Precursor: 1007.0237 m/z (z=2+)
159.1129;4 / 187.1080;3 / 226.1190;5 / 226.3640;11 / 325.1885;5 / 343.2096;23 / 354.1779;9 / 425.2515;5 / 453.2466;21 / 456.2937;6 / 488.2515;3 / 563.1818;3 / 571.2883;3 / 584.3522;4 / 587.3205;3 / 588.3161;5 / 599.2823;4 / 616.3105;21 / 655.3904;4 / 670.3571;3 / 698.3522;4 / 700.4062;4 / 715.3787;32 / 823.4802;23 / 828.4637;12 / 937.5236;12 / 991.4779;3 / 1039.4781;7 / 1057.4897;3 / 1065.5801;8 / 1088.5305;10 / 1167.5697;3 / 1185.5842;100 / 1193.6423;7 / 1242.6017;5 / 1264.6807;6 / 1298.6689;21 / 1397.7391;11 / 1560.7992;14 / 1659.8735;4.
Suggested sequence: (cam)-APQVYVLPPPEEEMTKK - more likely than not, 65%
Fragment assignments: y10 at 1185.5842, b6 at 715.3787, y11 at 1298.6689, b5 at 616.3105, b4 at 453.2466, y13 at 1560.7992, b7 at 828.4637, y12 at 1397.7391, y9 at 1088.5305, b3 at 354.1779, b2 at 226.1190, a5 at 588.3161, a4 at 425.2515, PQV internal at 325.1885, b6-NH3 at 698.3522, b5-NH3 at 599.2823, y14 at 1659.8735, PQVYVL internal at 700.4062, y8 at 991.4779, PQVYV internal at 587.3205, y10-H2O at 1167.5697, PQVY internal at 488.2515

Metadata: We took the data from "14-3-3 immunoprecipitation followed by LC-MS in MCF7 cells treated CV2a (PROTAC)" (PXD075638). Sample: Homo sapiens. Recorded for this sample: strain: MCF7; material: cells; extract: pan-14-3-3 immunoprecipitation. Digestion of the proteins employed trypsin. Mass spectrometer Orbitrap Exploris 480, fragmentation HCD.